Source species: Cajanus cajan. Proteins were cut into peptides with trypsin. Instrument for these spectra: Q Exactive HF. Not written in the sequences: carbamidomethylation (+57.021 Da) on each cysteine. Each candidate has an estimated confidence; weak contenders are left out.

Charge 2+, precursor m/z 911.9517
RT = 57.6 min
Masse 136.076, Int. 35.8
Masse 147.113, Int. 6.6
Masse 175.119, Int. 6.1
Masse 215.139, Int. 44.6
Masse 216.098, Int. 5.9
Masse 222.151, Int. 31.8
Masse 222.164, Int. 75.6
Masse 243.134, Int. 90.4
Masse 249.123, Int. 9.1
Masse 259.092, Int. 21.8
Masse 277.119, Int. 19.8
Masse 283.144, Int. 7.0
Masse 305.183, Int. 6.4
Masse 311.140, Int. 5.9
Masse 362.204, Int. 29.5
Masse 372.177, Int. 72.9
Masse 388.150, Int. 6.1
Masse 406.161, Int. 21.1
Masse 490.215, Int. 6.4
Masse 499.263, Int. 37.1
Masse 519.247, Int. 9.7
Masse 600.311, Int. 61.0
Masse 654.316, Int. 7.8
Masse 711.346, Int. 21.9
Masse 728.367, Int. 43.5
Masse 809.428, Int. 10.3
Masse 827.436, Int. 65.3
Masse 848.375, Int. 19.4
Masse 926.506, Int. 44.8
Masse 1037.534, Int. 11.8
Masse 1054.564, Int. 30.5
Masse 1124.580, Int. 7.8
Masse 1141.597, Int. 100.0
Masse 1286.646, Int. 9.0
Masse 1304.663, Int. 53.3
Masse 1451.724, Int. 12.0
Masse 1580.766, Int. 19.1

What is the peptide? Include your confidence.
IEEFYSQVVQTHGSAK 0.99

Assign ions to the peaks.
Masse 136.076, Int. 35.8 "imm. Y"
Masse 147.113, Int. 6.6 "y1"
Masse 175.119, Int. 6.1 "?"
Masse 215.139, Int. 44.6 "a2"
Masse 216.098, Int. 5.9 "internal SQ"
Masse 222.151, Int. 31.8 "?"
Masse 222.164, Int. 75.6 "?"
Masse 243.134, Int. 90.4 "b2"
Masse 249.123, Int. 9.1 "internal EF-CO"
Masse 259.092, Int. 21.8 "internal EE"
Masse 277.119, Int. 19.8 "internal EF"
Masse 283.144, Int. 7.0 "internal FY-CO"
Masse 305.183, Int. 6.4 "y3"
Masse 311.140, Int. 5.9 "internal FY"
Masse 362.204, Int. 29.5 "y4"
Masse 372.177, Int. 72.9 "b3"
Masse 388.150, Int. 6.1 "internal EEF-H2O"
Masse 406.161, Int. 21.1 "internal EEF"
Masse 490.215, Int. 6.4 "?"
Masse 499.263, Int. 37.1 "y5"
Masse 519.247, Int. 9.7 "b4"
Masse 600.311, Int. 61.0 "y6"
Masse 654.316, Int. 7.8 "?"
Masse 711.346, Int. 21.9 "y7-NH3"
Masse 728.367, Int. 43.5 "y7"
Masse 809.428, Int. 10.3 "y8-H2O"
Masse 827.436, Int. 65.3 "y8"
Masse 848.375, Int. 19.4 "?"
Masse 926.506, Int. 44.8 "y9"
Masse 1037.534, Int. 11.8 "y10-NH3"
Masse 1054.564, Int. 30.5 "y10"
Masse 1124.580, Int. 7.8 "y11-NH3"
Masse 1141.597, Int. 100.0 "y11"
Masse 1286.646, Int. 9.0 "y12-H2O"
Masse 1304.663, Int. 53.3 "y12"
Masse 1451.724, Int. 12.0 "y13"
Masse 1580.766, Int. 19.1 "y14"